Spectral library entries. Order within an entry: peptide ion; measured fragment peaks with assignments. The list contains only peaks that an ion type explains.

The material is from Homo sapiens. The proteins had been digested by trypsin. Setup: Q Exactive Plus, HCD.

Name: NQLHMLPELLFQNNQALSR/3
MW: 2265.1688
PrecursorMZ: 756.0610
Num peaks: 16
110.071 39 immonium H
120.081 100 immonium F
175.119 31 y1
262.149 20 y2
339.167 22 b3-NH3
538.781 27 b9²⁺
624.289 20 b5
688.375 25 y6
737.376 68 b6
802.419 68 y7
913.457 35 y8-NH3
930.471 53 y8
963.475 51 b8
1076.561 68 b9
1077.552 82 y9
1189.631 41 b10
Certainty: 0.98

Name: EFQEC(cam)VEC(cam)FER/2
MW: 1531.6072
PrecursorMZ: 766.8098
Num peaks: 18
120.081 18 immonium F
133.044 15 immonium C(cam)
175.119 25 y1
230.112 12 internal-QE-CO
249.123 35 a2
258.109 31 internal-QE
276.133 16 internal-FQ
387.166 44 b3-H2O
405.180 11 b3
451.233 14 y3
611.262 40 y4
619.753 31 y9-H2O²⁺
740.302 70 y5
839.366 53 y6
999.396 84 y7
1110.426 14 y8-H2O
1128.450 100 y8
1256.507 21 y9
Certainty: 0.99

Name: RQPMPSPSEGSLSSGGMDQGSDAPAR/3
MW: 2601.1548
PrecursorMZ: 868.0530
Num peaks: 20
285.167 26 b2
343.208 83 y3
414.245 52 y4
513.260 87 b4
568.759 66 b11-H2O²⁺
577.763 45 b11²⁺
668.819 32 b13-H2O²⁺
673.330 87 y7
697.347 86 b6
801.379 56 y8
916.412 68 y9
1010.474 35 b9
1067.502 25 b10
1104.473 45 y11
1136.523 30 b11-H2O
1154.523 45 b11
1161.501 81 y12
1248.528 76 y13
1267.622 37 b12
1335.573 100 y14
Certainty: 0.90

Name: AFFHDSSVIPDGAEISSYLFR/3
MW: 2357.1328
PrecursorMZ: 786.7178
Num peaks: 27
110.071 21 immonium H
120.081 27 immonium F
136.076 21 immonium Y
173.129 15 internal-IS-CO
175.119 18 y1
185.093 15 internal-PD-CO
201.123 22 internal-IS
213.087 18 internal-PD
258.108 13 internal-GAE
270.110 22 internal-PDG
470.188 26 internal-PDGAE
583.272 11 internal-PDGAEI
618.259 10 b5
677.833 58 y12²⁺
685.365 25 y5
772.401 100 y6
792.332 19 b7
873.385 62 b8-H2O
885.487 39 y7
891.404 48 b8
1004.488 82 b9
1014.528 34 y8
1142.589 21 y10
1143.586 25 y10 iso1
1257.613 12 y11
1354.674 39 y12
1473.645 13 b14
Certainty: 0.99